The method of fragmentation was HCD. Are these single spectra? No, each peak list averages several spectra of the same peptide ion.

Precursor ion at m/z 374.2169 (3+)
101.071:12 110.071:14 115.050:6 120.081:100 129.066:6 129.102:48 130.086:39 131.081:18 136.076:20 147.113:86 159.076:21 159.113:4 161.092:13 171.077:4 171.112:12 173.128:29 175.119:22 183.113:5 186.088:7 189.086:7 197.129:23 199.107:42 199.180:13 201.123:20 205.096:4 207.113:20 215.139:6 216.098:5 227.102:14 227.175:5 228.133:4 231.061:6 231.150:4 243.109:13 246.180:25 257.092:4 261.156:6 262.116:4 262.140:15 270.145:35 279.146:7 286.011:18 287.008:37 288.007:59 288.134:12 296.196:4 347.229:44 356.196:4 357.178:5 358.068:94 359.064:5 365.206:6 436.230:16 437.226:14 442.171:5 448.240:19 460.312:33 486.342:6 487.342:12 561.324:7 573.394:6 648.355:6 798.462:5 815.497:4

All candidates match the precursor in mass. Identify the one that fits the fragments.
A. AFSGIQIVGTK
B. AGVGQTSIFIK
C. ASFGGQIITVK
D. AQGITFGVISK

It is C, ASFGGQIITVK. Ion matches (b and y): 2 for A, 3 for B, 7 for C and 2 for D.

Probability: 99%
Ion assignments: y1 = 147.11 | y2 = 246.18 | y3 = 347.23 | y4 = 460.31 | y5 = 573.39 | y8 = 815.50 | b2 = 159.08 | y1-H2O = 129.10 | y1-NH3 = 130.09 | b3-H2O = 288.13 | a2 = 131.08 | int(GGQ) = 243.11 | int(FGG) = 262.12 | int(GGQI) = 356.20 | Q immonium = 101.07 | F immonium = 120.08